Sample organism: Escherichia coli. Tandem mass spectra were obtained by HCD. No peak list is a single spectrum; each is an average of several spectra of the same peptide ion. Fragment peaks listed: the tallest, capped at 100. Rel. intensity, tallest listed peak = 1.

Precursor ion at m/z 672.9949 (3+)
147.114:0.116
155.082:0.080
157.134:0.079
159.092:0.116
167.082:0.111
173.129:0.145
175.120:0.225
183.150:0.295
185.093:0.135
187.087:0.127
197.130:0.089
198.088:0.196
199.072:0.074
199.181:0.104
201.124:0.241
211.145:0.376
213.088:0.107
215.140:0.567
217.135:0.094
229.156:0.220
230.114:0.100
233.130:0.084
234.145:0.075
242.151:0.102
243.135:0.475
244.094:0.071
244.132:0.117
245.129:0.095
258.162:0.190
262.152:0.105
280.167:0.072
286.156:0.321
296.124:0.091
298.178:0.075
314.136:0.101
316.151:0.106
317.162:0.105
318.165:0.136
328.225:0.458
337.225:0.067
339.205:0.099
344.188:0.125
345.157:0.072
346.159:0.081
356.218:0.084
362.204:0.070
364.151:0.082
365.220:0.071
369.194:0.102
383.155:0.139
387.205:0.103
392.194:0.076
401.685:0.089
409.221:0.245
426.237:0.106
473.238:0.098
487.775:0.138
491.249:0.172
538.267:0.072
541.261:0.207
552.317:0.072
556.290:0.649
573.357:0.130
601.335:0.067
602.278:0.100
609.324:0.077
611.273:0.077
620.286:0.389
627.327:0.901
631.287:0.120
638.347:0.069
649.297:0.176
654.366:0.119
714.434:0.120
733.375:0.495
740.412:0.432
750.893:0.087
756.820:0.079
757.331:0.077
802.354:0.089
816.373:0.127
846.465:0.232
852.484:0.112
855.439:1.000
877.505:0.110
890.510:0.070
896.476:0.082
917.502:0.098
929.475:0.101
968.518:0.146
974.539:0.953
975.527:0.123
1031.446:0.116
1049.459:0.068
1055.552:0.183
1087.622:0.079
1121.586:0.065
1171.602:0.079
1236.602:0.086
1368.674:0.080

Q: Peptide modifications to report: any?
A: No.

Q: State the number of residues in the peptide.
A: 17 amino acid residues.

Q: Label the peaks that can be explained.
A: 175.120 [y(1) +R], 262.152 [y(2) +S], 409.221 [y(3) +F], 556.290 [y(4) +F], 627.327 [y(5) +A], 740.412 [y(6) +I], 855.439 [y(7) +D], 968.518 [y(8) +I], 1055.552 [y(9) +S], 1368.674 [y(12) +PSE], 286.156 [b(2) +VW], 387.205 [b(3) +T], 649.297 [b(5) +FD], 1049.459 [b(9)], 392.194 [y(3)-NH3], 369.194 [b(3)-H2O], 631.287 [b(5)-H2O], 1031.446 [b(9)-H2O], 258.162 [a(2)], 296.124 [internal-PSE-H2O], 314.136 [internal-PSE], 316.151 [internal-SID], 364.151 [internal-TFD], 159.092 [Imm-W]

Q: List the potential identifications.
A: VWTFDPSESIDIAFFSR
Posterior probability: 0.99